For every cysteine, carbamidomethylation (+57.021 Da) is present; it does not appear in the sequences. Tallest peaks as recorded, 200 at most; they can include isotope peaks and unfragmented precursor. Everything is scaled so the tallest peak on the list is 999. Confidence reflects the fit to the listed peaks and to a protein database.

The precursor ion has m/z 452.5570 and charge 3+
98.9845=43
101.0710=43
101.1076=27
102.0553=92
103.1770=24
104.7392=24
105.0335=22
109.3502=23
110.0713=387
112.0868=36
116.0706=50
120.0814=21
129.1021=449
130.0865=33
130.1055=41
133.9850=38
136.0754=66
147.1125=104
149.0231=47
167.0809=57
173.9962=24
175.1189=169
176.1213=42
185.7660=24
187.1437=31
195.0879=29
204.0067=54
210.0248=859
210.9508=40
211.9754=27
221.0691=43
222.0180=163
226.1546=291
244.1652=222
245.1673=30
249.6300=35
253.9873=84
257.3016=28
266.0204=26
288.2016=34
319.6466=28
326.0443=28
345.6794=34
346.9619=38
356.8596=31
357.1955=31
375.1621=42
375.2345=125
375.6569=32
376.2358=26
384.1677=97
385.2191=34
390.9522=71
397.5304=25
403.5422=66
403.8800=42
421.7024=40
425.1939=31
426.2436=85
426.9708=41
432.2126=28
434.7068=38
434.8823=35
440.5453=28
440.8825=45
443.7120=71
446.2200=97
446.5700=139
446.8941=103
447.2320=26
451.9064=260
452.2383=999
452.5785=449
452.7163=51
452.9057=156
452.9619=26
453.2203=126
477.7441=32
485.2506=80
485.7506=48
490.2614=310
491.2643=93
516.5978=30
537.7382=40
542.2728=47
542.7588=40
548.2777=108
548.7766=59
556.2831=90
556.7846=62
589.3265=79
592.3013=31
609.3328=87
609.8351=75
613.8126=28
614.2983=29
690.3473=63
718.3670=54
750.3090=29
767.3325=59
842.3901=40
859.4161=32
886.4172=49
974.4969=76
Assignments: y1 +R (175.1189) | y2 +L (288.2016) | y3 +S (375.2345) | y4 +N[Deamidated] (490.2614) | y5 +V (589.3265) | y6 +E (718.3670) | b5++ (319.6466) | b6 +E (767.3325) | b6++ (384.1677) | b6-NH3 (750.3090) | b6-H2O++ (375.1621) | b6-NH3++ (375.6569) | b7-NH3++ (425.1939) | a1 (101.1076) | E immonium (102.0553) | H immonium (110.0713) | R-NH3 immonium (112.0868) | y1 M+1 (176.1213) | y3 M+1 (376.2358) | y4 M+1 (491.2643)
Peptide matches:
  KNHEEEVN[Deamidated]SLR (confidence 99%)
Modified residues: deamidation on N8; Theoretical neutral mass: 1354.6477 Da; Mass error: +1.1 ppm; Backbone bonds with an ion: 6 of 10; Neutral mass: 1354.649 Da; Stretches of unproven order: K1-E5

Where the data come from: Species in the dataset: Homo sapiens and Mus musculus. Protease: trypsin. The peptides were measured on Q Exactive.